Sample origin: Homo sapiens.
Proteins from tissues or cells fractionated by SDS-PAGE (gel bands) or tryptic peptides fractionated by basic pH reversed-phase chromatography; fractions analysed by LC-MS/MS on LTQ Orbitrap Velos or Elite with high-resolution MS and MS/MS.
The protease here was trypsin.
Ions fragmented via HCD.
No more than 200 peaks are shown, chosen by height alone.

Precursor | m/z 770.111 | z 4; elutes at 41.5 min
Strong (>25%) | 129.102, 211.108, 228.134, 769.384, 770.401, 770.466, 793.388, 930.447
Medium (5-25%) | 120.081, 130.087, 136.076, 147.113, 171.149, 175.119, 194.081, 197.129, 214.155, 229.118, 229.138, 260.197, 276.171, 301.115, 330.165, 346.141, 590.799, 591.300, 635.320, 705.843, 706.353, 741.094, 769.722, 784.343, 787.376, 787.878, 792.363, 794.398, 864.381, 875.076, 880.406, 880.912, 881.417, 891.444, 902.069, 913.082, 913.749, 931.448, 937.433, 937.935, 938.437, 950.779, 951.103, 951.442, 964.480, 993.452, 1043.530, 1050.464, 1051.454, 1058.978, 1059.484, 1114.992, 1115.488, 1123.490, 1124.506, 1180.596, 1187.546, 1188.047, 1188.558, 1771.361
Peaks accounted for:
y1 +K	147.113
y2 +I	260.197
y5 +SC(cam)Q	635.320
y6 +A	706.353
y7 +S	793.388
y8 +H	930.447
y9 +L	1043.530
y10 +H	1180.596
y10^2+	590.799
y12^2+ +TE	705.843
y13^2+ +Y	787.376
y15^2+ +GE	880.406
y16^2+ +N	937.433
y18^2+ +NE	1058.978
y19^2+ +E	1123.490
y20^2+ +K	1187.546
y23^3+ +DTF	913.082
y24^3+ +I	950.779
y25^3+ +Q	993.452
b2 +VQ	228.134
y1-H2O	129.102
y1-NH3	130.087
y18-NH3^2+	1050.464
y19-NH3^2+	1114.992
b2-NH3	211.108
int ID	229.118
int FK	276.171
int ENG	301.115
int IDT	330.165
immonium F	120.081
immonium Y	136.076
b2 isotope	229.138
y10^2+ isotope	591.300
y13^2+ isotope	787.878
y15^2+ isotope	880.912
y15^2+ 2nd isotope	881.417
y8 isotope	931.448
y16^2+ isotope	937.935
y16^2+ 2nd isotope	938.437
y18^2+ isotope	1059.484
y19-NH3^2+ isotope	1115.488
y20^2+ isotope	1188.047
y20^2+ 2nd isotope	1188.558
Ranked matches:
1. VQIDTFKENENGEYTEHLHSASC(cam)QIK (prob. 80%)
2. VQIDTFKQ(deam)NENGEYTEHLHSASC(cam)QIK (prob. 5%)
The evidence is split between these peptides.